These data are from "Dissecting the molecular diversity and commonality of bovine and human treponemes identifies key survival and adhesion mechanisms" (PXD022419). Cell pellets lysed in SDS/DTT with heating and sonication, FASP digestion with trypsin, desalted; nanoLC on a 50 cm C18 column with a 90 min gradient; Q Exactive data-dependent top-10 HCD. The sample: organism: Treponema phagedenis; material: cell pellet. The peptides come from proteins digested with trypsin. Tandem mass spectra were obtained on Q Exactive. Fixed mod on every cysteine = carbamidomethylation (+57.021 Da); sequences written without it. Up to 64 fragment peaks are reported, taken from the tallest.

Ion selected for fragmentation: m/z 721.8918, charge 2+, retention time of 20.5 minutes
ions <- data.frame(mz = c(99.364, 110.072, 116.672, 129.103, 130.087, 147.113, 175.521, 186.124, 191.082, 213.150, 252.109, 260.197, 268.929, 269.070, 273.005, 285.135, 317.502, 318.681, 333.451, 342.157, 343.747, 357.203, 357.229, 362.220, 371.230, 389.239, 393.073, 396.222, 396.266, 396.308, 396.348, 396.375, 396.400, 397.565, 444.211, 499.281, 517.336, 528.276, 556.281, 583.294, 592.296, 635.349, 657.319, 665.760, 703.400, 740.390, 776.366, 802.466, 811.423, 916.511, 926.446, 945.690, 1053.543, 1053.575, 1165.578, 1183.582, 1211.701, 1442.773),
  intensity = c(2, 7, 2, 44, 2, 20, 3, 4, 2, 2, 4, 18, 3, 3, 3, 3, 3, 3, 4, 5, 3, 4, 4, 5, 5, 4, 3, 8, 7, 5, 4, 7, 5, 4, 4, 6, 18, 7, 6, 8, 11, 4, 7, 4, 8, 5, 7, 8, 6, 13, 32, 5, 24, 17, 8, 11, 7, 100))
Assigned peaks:
* 147.113 = y1 +K
* 260.197 = y2 +L
* 389.239 = y3 +E
* 517.336 = y4 +K
* 703.400 = y6 +AD
* 802.466 = y7 +V
* 916.511 = y8 +N
* 1053.575 = y9 +H
* 186.124 = b2 +GK
* 740.390 = b7
* 811.423 = b8 +A
* 926.446 = b9 +D
* 1183.582 = b11 +KE
* 592.296 = b11^2
* 129.103 = y1-18
* 130.087 = y1-17
* 371.230 = y3-18
* 1165.578 = b11-18
* 583.294 = b11-18^2
* 1442.773 = parent
* 342.157 = internal GFH
* 444.211 = internal ADKE
* 110.072 = imm H
First choice: GKGFHNVADKELK
Reliability: near certain, 99%
Chemical formula: C64H103N19O19
Theoretical neutral mass: 1441.7678 Da
Precursor mass error: +0.9 ppm
Explained intensity: 67%
Precursor neutral mass: 1441.769 Da
Order taken from the database: G1-K2, G3-F4